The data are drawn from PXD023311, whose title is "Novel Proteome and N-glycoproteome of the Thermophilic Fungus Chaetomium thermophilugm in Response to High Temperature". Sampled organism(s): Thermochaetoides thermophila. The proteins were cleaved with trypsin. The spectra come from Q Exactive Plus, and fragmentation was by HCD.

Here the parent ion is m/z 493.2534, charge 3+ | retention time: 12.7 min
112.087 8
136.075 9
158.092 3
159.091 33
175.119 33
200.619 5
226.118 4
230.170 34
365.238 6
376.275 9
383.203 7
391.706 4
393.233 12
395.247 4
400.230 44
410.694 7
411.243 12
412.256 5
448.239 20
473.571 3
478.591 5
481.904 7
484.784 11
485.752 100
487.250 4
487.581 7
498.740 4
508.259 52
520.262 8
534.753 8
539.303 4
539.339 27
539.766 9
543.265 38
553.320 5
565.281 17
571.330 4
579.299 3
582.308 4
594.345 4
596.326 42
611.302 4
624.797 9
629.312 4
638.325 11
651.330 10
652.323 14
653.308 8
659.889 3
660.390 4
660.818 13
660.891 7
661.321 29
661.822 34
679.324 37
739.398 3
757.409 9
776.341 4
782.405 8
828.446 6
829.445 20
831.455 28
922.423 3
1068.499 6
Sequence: [TMT6plex]-YN[Deamidated]GNWGRPQR (firm)
Mods: a TMT 6/10/11-plex tag on the N-terminus and deamidation on N2
Theoretical neutral mass: 1476.7425 Da
Mass error: -2.8 ppm
Bond coverage: 7 of 9
Source protein: Glucoamylase (CTHT_0020730, G0S3E5)
Organism: Chaetomium thermophilum
Precursor neutral mass: 1476.738 Da
Labelled peaks:
485.752	y8²⁺
508.259	b2
400.230	y3
596.326	y5-NH3
543.265	y9²⁺
679.324	b4
230.170	tag ion
159.091	imm. W
175.119	y1
565.281	b3
652.323	b9²⁺
393.233	b1
651.330	a4
539.766	b7²⁺
136.075	imm. Y
782.405	y6-NH3
112.087	imm. R-NH3
534.753	y9-NH3²⁺
383.203	y3-NH3
487.581	precursor-NH3³⁺
365.238	a1
1068.499	y9-NH3
200.619	y3²⁺
391.706	y6-NH3²⁺
539.303	y4-NH3
226.118	int PQ
487.250	precursor-H2O³⁺
158.092	y1-NH3
922.423	b6